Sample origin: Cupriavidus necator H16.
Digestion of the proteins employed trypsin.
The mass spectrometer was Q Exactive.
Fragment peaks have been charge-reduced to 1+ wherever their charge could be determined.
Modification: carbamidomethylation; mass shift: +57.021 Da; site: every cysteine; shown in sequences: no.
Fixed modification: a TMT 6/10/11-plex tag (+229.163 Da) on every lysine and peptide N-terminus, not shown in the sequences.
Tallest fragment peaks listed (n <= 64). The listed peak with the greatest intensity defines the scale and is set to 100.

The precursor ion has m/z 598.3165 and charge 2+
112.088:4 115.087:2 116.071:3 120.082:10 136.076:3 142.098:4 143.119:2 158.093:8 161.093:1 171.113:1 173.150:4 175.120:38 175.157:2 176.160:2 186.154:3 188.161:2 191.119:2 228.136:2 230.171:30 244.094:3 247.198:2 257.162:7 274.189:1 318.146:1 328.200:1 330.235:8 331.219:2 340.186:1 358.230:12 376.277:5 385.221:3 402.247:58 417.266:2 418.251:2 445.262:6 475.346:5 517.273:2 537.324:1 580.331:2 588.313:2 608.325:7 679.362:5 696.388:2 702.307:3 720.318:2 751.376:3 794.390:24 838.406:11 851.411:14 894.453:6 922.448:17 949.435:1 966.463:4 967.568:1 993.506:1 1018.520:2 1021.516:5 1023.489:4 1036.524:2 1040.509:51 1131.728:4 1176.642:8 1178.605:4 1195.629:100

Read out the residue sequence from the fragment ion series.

The precursor sits at m/z 598.3165 with charge 2+, so the neutral mass is 1194.618 Da.

The y series goes from the C-terminus, and its starting value is water plus a proton (19.018):
y1 175.120: +156.102 = R
y2 274.189: +99.069 = V
y 402.247: +128.058 = a gap that may be Q, or A + G (this step gives no order)
y 517.273: +115.026 = D
y 588.313: +71.040 = A
y 751.376: +163.063 = Y
y 838.406: +87.030 = S
Last y ion to MH+: 357.22 = Q with the terminal +229.16

b series, reading in from the N-terminus, initial value a proton (1.007):
b1 358.230: +357.223 = Q with the terminal +229.16
b2 445.262: +87.032 = S
b3 608.325: +163.063 = Y
b4 679.362: +71.037 = A
b5 794.390: +115.028 = D
b6 851.411: +57.021 = G
b7 922.448: +71.037 = A
b8 1021.516: +99.068 = V
From the last b ion to the whole peptide (MH+ - H2O): 156.10 = R

We match the spectrum to QSYADGAVR, calculated mass 1194.620 Da.

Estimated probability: 0.99
Identified fragments: {"prec": 1195.629, "y4": 402.247, "y1": 175.120, "intact tag": 230.171, "b5": 794.390, "b7": 922.448, "b6": 851.411, "b1": 358.230, "y8": 838.406, "a1": 330.235, "y1-NH3": 158.093, "y2-NH3": 257.162, "b3": 608.325, "b2": 445.262, "a7": 894.453, "b4": 679.362, "b8": 1021.516, "immonium R-NH3": 112.088, "immonium Y": 136.076, "y4-NH3": 385.221, "internal ADG": 244.094, "y7": 751.376, "y6": 588.313, "internal AV-CO": 143.119, "a3": 580.331, "y5": 517.273, "internal GAV": 228.136, "a2": 417.266, "y2": 274.189, "internal AV": 171.113, "y3-NH3": 328.200}